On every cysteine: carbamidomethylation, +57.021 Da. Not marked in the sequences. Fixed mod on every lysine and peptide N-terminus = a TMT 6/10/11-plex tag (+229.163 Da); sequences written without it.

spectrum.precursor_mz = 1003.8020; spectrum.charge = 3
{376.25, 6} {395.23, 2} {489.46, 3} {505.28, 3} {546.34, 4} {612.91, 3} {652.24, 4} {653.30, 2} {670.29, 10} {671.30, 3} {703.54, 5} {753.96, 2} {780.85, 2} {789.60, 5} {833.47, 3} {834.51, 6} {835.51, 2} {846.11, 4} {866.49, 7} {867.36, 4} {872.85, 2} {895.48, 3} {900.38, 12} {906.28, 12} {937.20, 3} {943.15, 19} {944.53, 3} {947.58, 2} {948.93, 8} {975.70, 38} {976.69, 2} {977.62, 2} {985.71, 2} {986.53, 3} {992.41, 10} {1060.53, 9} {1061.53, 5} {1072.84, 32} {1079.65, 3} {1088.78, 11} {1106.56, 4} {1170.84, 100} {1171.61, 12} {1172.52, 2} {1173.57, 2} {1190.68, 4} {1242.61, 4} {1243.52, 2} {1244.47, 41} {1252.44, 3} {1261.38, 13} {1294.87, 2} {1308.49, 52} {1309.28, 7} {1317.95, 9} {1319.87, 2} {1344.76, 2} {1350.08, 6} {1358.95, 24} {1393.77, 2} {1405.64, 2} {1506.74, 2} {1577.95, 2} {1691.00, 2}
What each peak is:
m/z 395.23: y3
m/z 670.29: y5
m/z 866.49: y7
m/z 1060.53: y9
m/z 1173.57: y10
m/z 1344.76: y12
m/z 1079.65: b8
m/z 1242.61: b9
m/z 1405.64: b10
m/z 833.47: b12 2+
m/z 975.70: b15 2+
m/z 1072.84: b17 2+
m/z 1170.84: b19 2+
m/z 1244.47: b20 2+
m/z 1308.49: b21 2+
m/z 1358.95: b22 2+
m/z 505.28: y4-H2O
m/z 652.24: y5-H2O
m/z 986.53: y8-NH3
m/z 671.30: y5 13C
m/z 867.36: y7 13C
m/z 1243.52: b9 13C
Shortlist: {"VGDFNESTYYMEGNLGHPVFQTQF": "90%"}
PTMs: only the fixed ones
Elemental formula: C134[13C]4H194N31[15N]O42S
Error: -0.4 ppm
Cleavages seen: 11 of 23
Protein match: Beta-ureidopropionase (Upb1, Q03248)
Observed mass: 3008.384 Da
Termini: one end was not made by the enzyme
Order taken from the database: V1-T8, M11-E12, G13-N14, G16-H17, P18-V19, Q23-F24

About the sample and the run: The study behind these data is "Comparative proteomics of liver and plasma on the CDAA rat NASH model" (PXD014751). The specimen is from Rattus norvegicus. Conditions of this sample: strain: Han Wistar (RjHan:WI); time: 12 weeks on diet; diet: CDAA and CSAA animals mixed in one TMT plex. Proteins were cut into peptides with trypsin. Mass spectrometer Orbitrap Fusion Lumos, fragmentation CID. MS2 resolution: low (0.5 m/z tolerance).